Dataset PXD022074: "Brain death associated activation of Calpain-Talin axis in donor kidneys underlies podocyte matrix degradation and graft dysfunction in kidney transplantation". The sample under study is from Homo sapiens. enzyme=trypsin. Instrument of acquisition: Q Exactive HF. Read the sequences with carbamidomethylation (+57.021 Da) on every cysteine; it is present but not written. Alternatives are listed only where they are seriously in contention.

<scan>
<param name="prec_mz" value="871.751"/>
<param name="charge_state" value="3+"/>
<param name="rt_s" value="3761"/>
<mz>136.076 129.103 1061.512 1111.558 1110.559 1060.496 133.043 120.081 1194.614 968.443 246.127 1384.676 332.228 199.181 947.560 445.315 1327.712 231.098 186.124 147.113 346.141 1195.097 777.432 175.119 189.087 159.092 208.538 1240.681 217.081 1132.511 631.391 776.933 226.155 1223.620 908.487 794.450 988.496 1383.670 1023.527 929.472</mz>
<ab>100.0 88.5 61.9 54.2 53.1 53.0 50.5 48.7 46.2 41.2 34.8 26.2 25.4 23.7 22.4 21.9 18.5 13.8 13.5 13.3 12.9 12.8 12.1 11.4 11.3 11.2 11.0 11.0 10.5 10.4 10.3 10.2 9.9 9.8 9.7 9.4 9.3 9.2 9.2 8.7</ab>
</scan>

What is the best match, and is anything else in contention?
1. DTFFKDVDYVCISDNYWLGKK, firm, 99%

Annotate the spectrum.
147.113 y1, 332.228 y3, 445.315 y4, 631.391 y5, 794.450 y6, 908.487 y7, 1023.527 y8, 1110.559 y9, 1223.620 y10, 1383.670 y11, 217.081 b2, 968.443 b8, 129.103 y1-H2O, 777.432 y6-NH3, 346.141 b3-H2O, 1132.511 b18-H2O++, 189.087 a2, 186.124 internal GK, 120.081 imm F, 133.043 imm C(cam), 136.076 imm Y, 159.092 imm W, 1111.558 y9 iso1

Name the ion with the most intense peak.
Identity of m/z 136.076: imm Y - the immonium ion of tyrosine.